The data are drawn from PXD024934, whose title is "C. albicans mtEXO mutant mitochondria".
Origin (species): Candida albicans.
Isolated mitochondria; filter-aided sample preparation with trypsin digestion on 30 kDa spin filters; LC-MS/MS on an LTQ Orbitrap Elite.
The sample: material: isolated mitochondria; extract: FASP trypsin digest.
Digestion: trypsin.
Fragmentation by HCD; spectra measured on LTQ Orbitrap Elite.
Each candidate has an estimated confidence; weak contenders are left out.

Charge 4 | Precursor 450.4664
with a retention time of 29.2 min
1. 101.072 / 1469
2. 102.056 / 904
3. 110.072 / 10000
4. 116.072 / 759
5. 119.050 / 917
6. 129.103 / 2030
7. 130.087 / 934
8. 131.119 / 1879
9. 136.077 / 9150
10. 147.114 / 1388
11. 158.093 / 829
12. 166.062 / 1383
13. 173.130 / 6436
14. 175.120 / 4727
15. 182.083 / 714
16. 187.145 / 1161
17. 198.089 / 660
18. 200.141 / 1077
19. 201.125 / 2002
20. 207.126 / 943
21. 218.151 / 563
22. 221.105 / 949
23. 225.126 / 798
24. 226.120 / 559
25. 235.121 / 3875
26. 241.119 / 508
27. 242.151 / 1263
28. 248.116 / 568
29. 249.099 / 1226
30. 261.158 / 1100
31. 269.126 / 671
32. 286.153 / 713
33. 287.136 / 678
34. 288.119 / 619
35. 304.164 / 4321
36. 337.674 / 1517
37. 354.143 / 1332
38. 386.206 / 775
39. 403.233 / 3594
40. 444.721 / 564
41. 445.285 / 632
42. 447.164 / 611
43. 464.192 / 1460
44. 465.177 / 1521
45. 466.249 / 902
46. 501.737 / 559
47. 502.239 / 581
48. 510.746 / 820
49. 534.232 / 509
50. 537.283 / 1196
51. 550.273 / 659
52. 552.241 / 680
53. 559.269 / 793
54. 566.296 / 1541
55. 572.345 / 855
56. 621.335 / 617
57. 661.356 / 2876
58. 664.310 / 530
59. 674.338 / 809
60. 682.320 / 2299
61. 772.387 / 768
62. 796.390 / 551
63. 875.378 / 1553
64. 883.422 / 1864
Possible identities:
1) SLQHTDPHSTEYVER (99%)
Modifications: none
Molecular formula: C76H115N23O28
Error: +4.6 ppm
Bond coverage: 10 of 14
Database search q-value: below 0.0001
Protein: Eukaryotic translation initiation factor 3 subunit C (NIP1, Q5AML1)
Residues: 383-397
Precursor neutral mass: 1797.836 Da
Peak annotations: Q immonium = 101.07; E immonium = 102.06; H immonium = 110.07; Y immonium = 136.08; y1-NH3+ = 158.09; a2+ = 173.13; y1+ = 175.12; b2+ = 201.13; internal PH-CO = 207.13; internal PH = 235.12; internal LQ = 242.15; y2-H2O+ = 286.15; y2-NH3+ = 287.14; y2+ = 304.16; internal HTD = 354.14; y3-NH3+ = 386.21; y3+ = 403.23; b4+ = 466.25; y8-H2O++ = 501.74; b9++ = 502.24; y8++ = 510.75; y9++ = 559.27; y4+ = 566.30; b6-H2O+ = 664.31; b6+ = 682.32; y6+ = 796.39; y7+ = 883.42